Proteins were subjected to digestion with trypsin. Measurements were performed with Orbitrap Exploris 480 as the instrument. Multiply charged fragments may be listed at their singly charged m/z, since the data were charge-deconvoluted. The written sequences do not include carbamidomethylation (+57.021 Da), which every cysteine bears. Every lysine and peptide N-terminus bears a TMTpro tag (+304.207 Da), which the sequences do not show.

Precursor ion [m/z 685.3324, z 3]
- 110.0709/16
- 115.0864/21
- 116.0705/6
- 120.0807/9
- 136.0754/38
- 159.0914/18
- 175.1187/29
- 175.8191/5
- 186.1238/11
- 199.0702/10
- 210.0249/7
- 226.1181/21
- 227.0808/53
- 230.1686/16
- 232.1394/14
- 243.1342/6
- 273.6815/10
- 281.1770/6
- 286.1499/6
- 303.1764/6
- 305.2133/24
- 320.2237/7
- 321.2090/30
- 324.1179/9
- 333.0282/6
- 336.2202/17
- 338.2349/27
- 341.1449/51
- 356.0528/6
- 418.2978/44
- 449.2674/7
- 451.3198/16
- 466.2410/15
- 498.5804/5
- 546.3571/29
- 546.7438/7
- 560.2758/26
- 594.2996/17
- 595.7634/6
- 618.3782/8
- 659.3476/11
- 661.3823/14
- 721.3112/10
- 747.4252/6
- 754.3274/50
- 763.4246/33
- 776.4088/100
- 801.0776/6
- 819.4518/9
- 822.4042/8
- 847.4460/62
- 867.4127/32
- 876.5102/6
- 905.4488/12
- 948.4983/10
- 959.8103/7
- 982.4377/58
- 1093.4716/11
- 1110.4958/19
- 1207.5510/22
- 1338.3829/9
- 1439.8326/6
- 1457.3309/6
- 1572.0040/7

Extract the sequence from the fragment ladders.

At charge 3+, a precursor m/z of 685.3324 gives a neutral mass of 2052.975 Da.

y series | from C-terminus | start H2O + H+ (19.018):
y1 175.1187: +156.1009 = R
y2 232.1394: +57.0207 = G
y3 303.1764: +71.0370 = A
y4 466.2410: +163.0646 = Y
y5 594.2996: +128.0586 = Q
y6 754.3274: +160.0278 = C(+57.02)
y7 867.4127: +113.0853 = L/I
y8 982.4377: +115.0250 = D
y9 1110.4958: +128.0581 = Q
y10 1207.5510: +97.0552 = P
From the final y ion to the full peptide (MH+): 846.43 = a gap that this step does not resolve

b series | from N-terminus | start H+ (1.007):
b1 418.2978: +417.2905 = L/I with the terminal +304.21
b2 546.3571: +128.0593 = Q
b3 661.3823: +115.0252 = D
b4 776.4088: +115.0265 = D
b5 847.4460: +71.0372 = A

So the match is LQDDAPQDLCQYAGR, and its mass works out to 2052.986 Da. The masses do not tell L from I, so that choice is not read from the ladders.

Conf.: fairly confident, 90%
Labelled peaks:
Imm-Y: 136.0754
y1: 175.1187
internal PQ: 226.1181
y2: 232.1394
y3-NH3: 286.1499
y3: 303.1764
intact tag: 305.2133
internal PQD: 341.1449
b1: 418.2978
y4: 466.2410
b2: 546.3571
y9-H2O(2+): 546.7438
y5: 594.2996
y10-NH3(2+): 595.7634
b3: 661.3823
y6: 754.3274
b4: 776.4088
a5: 819.4518
b5: 847.4460
y7: 867.4127
y8: 982.4377
y9-NH3: 1093.4716
y9: 1110.4958
y10: 1207.5510